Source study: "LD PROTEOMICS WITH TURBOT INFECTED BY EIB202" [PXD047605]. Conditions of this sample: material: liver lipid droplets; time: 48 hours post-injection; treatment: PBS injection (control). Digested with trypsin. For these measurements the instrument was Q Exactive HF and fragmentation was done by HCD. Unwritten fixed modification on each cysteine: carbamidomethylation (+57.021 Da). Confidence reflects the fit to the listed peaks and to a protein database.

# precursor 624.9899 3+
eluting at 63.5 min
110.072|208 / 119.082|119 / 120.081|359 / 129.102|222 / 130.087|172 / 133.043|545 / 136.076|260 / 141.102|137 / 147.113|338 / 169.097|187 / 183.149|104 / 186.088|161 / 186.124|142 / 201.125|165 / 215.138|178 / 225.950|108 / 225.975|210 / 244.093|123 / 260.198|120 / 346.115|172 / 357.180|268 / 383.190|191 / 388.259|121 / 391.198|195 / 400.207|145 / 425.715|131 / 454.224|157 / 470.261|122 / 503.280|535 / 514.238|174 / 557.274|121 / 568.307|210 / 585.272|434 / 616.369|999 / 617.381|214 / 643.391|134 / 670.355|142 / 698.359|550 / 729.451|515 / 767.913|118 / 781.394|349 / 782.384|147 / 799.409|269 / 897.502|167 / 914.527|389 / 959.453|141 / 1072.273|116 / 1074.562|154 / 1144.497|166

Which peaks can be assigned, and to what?
147.113 = y1 +K; 260.198 = y2 +I; 388.259 = y3 +Q; 503.280 = y4 +D; 616.369 = y5 +L; 729.451 = y6 +I; 914.527 = y8 +GQ; 1074.562 = y9 +C; 514.238 = b5; 585.272 = b6 +A; 698.359 = b7 +I; 799.409 = b8 +T; 1144.497 = b11 +CGQ; 129.102 = y1-H2O; 130.087 = y1-NH3; 897.502 = y8-NH3; 781.394 = b8-H2O; 557.274 = a6; 186.088 = GQ internal; 215.138 = IT internal; 244.093 = DQ internal; 357.180 = LDQ internal; 470.261 = QILD internal; 133.043 = imm(C(cam))

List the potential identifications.
#1 MPLGDAITCGQILDQIK (prob. 0.98)

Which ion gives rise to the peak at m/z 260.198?
The identity of the m/z 260.198 peak is y2: the last 2 residues (IK), charge 1+.

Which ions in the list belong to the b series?
b5, b6, b7, b8 and b11.